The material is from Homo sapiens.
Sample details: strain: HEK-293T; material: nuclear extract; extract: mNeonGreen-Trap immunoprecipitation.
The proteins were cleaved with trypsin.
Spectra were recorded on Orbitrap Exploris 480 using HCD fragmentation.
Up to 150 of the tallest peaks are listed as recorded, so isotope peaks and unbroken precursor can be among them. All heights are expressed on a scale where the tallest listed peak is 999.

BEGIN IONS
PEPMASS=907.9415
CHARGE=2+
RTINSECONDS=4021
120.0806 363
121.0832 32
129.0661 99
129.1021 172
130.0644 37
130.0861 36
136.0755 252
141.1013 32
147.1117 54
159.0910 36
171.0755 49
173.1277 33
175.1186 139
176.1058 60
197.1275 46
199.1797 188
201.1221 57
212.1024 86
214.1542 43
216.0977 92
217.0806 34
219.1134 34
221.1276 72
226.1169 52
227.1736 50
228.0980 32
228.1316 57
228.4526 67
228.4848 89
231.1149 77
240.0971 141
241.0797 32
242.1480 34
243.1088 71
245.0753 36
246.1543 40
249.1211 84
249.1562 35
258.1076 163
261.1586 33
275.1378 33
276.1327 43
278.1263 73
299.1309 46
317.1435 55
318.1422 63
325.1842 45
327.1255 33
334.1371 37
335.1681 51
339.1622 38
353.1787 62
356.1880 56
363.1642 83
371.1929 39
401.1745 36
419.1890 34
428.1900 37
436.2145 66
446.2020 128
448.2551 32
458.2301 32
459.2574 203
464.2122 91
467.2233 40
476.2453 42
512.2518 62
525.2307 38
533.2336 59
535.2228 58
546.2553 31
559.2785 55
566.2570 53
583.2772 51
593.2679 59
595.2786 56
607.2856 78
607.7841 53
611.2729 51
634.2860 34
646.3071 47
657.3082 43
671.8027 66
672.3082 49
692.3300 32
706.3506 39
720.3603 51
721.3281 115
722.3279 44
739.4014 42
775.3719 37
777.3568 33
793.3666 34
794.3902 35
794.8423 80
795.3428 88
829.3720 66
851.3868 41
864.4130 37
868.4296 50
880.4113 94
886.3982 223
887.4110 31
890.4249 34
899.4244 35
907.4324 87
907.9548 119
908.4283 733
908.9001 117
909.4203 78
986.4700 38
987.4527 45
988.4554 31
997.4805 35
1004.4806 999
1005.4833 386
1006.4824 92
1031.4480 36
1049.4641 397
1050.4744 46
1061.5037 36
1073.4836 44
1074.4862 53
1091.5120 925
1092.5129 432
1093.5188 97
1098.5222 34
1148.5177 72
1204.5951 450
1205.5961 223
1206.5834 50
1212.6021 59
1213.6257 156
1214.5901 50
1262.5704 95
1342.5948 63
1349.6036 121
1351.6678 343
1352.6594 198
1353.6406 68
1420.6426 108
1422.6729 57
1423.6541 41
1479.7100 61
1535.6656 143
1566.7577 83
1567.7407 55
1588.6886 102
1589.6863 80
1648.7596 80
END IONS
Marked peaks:
- y1 +R, 175.1186
- y2 +C, 278.1263
- y4 +QE, 535.2228
- y5 +V, 634.2860
- y6 +S, 721.3281
- y9 +PSV, 1004.4806
- y10 +S, 1091.5120
- y10++, 546.2553
- y11 +L, 1204.5951
- y12 +F, 1351.6678
- y13 +A, 1422.6729
- y14 +G, 1479.7100
- y15 +S, 1566.7577
- b2 +FT, 249.1211
- b5 +SGA, 464.2122
- b6 +F, 611.2729
- y9-H2O, 986.4700
- y9-NH3, 987.4527
- y10-H2O, 1073.4836
- y10-NH3, 1074.4862
- y15-NH3++, 775.3719
- b2-H2O, 231.1149
- b3-H2O, 318.1422
- b5-H2O, 446.2020
- b6-H2O, 593.2679
- b7-H2O, 706.3506
- b9-H2O, 890.4249
- a2, 221.1276
- a5, 436.2145
- precursor-NH3++, 899.4244
- int. GA, 129.0661
- int. LS-CO, 173.1277
- int. LS, 201.1221
- int. SGA, 216.0977
- int. AF, 219.1134
- int. VQ, 228.1316
- int. QE-H2O, 240.0971
- int. QE, 258.1076
- int. FL, 261.1586
- int. GAF, 276.1327
- int. TSGA, 317.1435
- int. SGAF, 363.1642
- int. SPSV, 371.1929
- imm F, 120.0806
- imm F isotope, 121.0832
- y6 isotope, 722.3279
- y9-NH3 isotope, 988.4554
- y9 isotope, 1005.4833
- y9 2nd isotope, 1006.4824
- y10 isotope, 1092.5129
- y10 2nd isotope, 1093.5188
- y11 isotope, 1205.5961
- y12 isotope, 1352.6594
Peptide call: FTSGAFLSPSVSVQECR, 99%
Molecular formula: C79H123N21O26S
Theoretical neutral mass: 1813.8669 Da
Precursor mass error: +0.9 ppm
Matched intensity: 50%
Bonds covered: 12 of 16
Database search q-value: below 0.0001
Source protein: Nuclear pore complex protein Nup98-Nup96 (NUP98, P52948)
Position in protein: 1053-1069
Neutral mass: 1813.868 Da
Residues whose order the peaks leave open: F1-T2, P9-V11, Q14-E15